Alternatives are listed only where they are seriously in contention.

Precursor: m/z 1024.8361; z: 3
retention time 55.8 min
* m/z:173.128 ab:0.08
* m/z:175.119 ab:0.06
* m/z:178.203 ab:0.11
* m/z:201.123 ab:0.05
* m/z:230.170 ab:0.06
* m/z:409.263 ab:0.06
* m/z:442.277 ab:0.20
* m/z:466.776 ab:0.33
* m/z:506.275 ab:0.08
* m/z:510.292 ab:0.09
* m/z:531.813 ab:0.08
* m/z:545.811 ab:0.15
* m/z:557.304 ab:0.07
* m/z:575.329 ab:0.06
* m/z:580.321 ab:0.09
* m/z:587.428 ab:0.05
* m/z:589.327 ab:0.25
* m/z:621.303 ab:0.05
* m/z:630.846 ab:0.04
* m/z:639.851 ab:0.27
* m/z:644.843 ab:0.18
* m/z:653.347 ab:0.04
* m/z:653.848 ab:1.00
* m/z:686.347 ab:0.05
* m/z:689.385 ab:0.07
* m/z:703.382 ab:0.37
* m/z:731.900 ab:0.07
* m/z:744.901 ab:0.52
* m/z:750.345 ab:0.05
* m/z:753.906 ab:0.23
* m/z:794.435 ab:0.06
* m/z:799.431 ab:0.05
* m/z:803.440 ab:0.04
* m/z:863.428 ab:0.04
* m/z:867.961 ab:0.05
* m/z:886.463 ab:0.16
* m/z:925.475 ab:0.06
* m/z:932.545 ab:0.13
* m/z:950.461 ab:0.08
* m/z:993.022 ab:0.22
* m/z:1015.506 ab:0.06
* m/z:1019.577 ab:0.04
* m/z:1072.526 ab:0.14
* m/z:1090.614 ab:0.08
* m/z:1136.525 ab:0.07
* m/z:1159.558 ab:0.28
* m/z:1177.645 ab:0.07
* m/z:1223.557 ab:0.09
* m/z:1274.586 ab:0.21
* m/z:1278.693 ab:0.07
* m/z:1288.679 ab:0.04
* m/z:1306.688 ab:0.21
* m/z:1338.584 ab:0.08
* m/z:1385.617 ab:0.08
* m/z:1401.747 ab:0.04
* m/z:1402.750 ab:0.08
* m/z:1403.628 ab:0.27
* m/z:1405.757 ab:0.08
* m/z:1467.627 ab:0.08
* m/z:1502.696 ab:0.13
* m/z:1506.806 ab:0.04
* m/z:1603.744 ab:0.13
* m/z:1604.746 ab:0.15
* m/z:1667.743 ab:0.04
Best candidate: [TMT6plex]-K[TMT6plex]TEDSASEVTVEDSGESLEDLM[Oxidation]AR
Confidence in the match: 99%
Modified residues: a TMT 6/10/11-plex tag on the N-terminus, a TMT 6/10/11-plex tag on K1 and oxidation on M22 | Molecular formula: C120[13C]8H212N30[15N]2O52S | Calculated monoisotopic mass: 3071.4858 Da | Cleavages seen: 19 of 23 | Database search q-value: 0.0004 | Source protein: Ubiquitin-like modifier-activating enzyme 5 (Uba5, Q8VE47) | Measured neutral mass: 3071.486 Da
Annotation: 173.128 = int. VT-CO, 175.119 = y1, 201.123 = int. VT, 230.170 = tag ion, 409.263 = b3^2, 442.277 = y4-CH4SO, 466.776 = b4^2, 506.275 = y4, 510.292 = b5^2, 545.811 = b6^2, 557.304 = y5-CH4SO, 580.321 = b7-H2O^2, 587.428 = b1, 589.327 = b7^2, 621.303 = y5, 644.843 = b8-H2O^2, 653.848 = b8^2, 686.347 = y6-CH4SO, 703.382 = b9^2, 744.901 = b10-H2O^2, 750.345 = y6, 753.906 = b10^2, 794.435 = b11-H2O^2, 799.431 = y7-CH4SO, 803.440 = b11^2, 863.428 = y7, 867.961 = b12^2, 886.463 = y8-CH4SO, 925.475 = b13^2, 932.545 = b4, 950.461 = y8, 1015.506 = y9-CH4SO, 1019.577 = b5, 1072.526 = y10-CH4SO, 1090.614 = b6, 1136.525 = y10, 1159.558 = y11-CH4SO, 1177.645 = b7, 1223.557 = y11, 1274.586 = y12-CH4SO, 1278.693 = a8, 1288.679 = b8-H2O, 1306.688 = b8, 1338.584 = y12, 1403.628 = y13-CH4SO, 1405.757 = b9, 1467.627 = y13, 1502.696 = y14-CH4SO, 1506.806 = b10, 1603.744 = y15-CH4SO, 1604.746 = y15-CH4SO+i, 1667.743 = y15

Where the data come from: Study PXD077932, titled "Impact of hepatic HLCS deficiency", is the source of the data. Species sampled: Mus musculus. Conditions of this sample: run type: fraction series; material: liver; genotype: Hlcs floxed; time: 24 h fasted; tmt mix: eGFP-injected control and iCre-injected Hlcs liver knockout; fraction: 23. Protease used: trypsin. Note that the data were acquired on Orbitrap Fusion Lumos with HCD fragmentation.